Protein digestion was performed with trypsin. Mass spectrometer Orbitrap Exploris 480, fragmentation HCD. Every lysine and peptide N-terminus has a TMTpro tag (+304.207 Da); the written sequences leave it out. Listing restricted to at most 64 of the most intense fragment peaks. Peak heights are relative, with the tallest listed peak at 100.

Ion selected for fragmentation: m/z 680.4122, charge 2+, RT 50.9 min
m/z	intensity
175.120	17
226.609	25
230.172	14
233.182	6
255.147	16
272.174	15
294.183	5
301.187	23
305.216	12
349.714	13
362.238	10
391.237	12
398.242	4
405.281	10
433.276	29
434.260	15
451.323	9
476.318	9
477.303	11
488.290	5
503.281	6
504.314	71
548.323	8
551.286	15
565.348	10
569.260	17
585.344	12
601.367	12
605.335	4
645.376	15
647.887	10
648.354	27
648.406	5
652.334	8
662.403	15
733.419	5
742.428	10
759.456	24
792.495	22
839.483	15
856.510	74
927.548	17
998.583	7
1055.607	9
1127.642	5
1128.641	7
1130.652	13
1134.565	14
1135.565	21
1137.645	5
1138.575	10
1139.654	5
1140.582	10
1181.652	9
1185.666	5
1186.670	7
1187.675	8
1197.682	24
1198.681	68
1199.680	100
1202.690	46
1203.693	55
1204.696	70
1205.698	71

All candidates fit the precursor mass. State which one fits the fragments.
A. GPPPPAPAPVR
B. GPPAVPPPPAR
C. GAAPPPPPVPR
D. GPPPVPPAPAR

Which one? C, GAAPPPPPVPR. Ion types: b and y; matched: 3 for A, 3 for B, 12 for C and 3 for D.

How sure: 0.99
Peak annotations: {"856.510": "y8", "504.314": "b3", "433.276": "b2", "759.456": "y7", "175.120": "y1", "927.548": "y9", "255.147": "y2-NH3", "839.483": "y8-NH3", "645.376": "y6-NH3", "272.174": "y2", "662.403": "y6", "391.237": "internal PPPV", "585.344": "internal PPPPPV", "601.367": "b4", "305.216": "cleaved tag", "405.281": "a2", "565.348": "y5", "362.238": "b1", "742.428": "y7-NH3", "476.318": "a3", "548.323": "y5-NH3", "998.583": "y10", "294.183": "internal PPV", "488.290": "internal PPPPV"}